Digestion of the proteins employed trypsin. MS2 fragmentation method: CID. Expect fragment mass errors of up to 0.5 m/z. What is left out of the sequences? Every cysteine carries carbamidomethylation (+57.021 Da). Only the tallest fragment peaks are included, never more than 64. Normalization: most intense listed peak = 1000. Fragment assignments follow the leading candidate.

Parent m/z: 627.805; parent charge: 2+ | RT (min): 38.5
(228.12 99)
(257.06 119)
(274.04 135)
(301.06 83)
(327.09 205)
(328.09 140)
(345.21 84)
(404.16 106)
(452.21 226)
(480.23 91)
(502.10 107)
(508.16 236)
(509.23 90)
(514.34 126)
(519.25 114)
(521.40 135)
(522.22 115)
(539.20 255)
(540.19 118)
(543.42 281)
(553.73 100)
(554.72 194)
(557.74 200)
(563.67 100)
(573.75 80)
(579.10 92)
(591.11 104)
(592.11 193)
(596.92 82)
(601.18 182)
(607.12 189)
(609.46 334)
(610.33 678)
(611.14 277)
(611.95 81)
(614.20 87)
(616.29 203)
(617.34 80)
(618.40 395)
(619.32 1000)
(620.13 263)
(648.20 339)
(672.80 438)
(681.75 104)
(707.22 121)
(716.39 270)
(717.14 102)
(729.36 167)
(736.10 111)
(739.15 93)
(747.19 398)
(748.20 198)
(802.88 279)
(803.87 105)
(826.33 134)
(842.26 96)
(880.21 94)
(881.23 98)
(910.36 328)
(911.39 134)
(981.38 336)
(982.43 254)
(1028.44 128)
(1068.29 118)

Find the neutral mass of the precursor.
That works out to 1253.595 Da: (m/z − 1.00728) × 2.

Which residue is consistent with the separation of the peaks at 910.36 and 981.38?
The gap comes to 71.02. The residue that fits is alanine (A), residue mass 71.04.

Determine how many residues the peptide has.
11 residues in total.

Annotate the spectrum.
404.16 [y4]; 519.25 [y5 +D]; 648.20 [y6 +E]; 747.19 [y7 +V]; 910.36 [y8 +Y]; 981.38 [y9 +A]; 1068.29 [y10 +S]; 274.04 [b2 +WS]; 508.16 [b4 +AY]; 607.12 [b5 +V]; 228.12 [y2-H2O]; 502.10 [y5-NH3]; 327.09 [b3-H2O]; 618.40 [precursor-H2O^2]; 509.23 [b4+i]; 748.20 [y7+i]; 911.39 [y8+i]; 982.43 [y9+i]

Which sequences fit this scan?
WSAYVEDGTVK 99%